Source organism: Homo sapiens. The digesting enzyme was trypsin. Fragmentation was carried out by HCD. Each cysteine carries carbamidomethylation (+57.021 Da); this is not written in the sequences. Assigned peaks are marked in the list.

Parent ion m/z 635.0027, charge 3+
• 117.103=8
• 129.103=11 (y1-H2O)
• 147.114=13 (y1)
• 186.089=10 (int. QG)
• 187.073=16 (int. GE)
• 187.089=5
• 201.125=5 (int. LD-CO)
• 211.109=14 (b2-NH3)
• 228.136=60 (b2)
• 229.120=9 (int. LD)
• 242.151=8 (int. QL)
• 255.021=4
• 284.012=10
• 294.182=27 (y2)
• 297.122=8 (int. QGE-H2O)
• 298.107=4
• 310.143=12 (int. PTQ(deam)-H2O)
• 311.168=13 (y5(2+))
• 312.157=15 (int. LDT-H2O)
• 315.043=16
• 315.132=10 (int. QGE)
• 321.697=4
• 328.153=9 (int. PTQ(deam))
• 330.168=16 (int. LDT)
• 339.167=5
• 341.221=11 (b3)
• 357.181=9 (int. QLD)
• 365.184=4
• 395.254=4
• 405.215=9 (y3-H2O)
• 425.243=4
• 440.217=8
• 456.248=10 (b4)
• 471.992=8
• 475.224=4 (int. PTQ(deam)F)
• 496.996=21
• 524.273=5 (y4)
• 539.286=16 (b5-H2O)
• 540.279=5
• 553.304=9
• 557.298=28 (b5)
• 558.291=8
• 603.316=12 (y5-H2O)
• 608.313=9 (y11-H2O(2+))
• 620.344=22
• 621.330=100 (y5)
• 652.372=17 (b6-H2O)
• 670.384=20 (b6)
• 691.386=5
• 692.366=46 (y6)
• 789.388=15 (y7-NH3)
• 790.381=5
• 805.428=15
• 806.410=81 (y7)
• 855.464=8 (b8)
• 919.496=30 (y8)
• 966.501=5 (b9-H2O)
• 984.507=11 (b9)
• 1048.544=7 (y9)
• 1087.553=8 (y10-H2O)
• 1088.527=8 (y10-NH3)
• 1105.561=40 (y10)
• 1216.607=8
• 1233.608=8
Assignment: VQLDTIQGELNAPTQ(deam)FK
Confidence: 0.99
Modifications: deamidation on Q15
Elemental formula: C84H135N21O29
Calculated mass: 1901.9735 Da
Cleavages seen: 14 of 16
Organism: Homo sapiens
Stretches of unproven order: V1-Q2, T14-Q15